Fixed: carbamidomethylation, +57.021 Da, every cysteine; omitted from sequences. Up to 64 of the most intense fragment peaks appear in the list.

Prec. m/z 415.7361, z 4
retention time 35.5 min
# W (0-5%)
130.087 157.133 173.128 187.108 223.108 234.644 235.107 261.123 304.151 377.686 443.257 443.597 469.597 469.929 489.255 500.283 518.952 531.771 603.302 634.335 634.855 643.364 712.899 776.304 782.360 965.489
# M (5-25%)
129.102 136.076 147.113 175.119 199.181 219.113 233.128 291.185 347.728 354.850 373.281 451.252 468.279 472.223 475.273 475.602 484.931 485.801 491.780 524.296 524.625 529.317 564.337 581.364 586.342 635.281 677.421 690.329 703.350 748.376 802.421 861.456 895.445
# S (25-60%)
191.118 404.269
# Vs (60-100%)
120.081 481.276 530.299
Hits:
1. AFNRNSYLILHRR (99%)
Mass error: +2.1 ppm; Share of listed intensity explained: 67%; Bonds covered: 10 of 12; Source protein: Zinc finger protein with KRAB and SCAN domains 1 (ZKSCAN1, P17029); Position in protein: 497-509; Species: Homo sapiens; Observed mass: 1658.915 Da; Residues whose order the peaks leave open: N3-R4, H11-R12
Annotation: 175.12 [y1]; 468.28 [y3]; 234.64 [y3^2]; 581.36 [y4]; 291.19 [y4^2]; 347.73 [y5^2]; 404.27 [y6^2]; 485.80 [y7^2]; 529.32 [y8^2]; 586.34 [y9^2]; 481.28 [y11^3]; 530.30 [y12^3]; 219.11 [b2]; 489.26 [b4]; 603.30 [b5]; 690.33 [b6]; 451.25 [y3-NH3]; 564.34 [y4-NH3]; 677.42 [y5-NH3]; 712.90 [y11-NH3^2]; 531.77 [b9-NH3^2]; 191.12 [a2]; 472.22 [internal NRNS]; 120.08 [immonium F]; 136.08 [immonium Y]

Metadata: Organism of origin: Homo sapiens. The sample: strain: U2OS; treatment: untreated; time: 0 h; extract: His10-SUMO-2 conjugate purification (denaturing). Proteins were proteolysed with trypsin. Acquired with HCD fragmentation.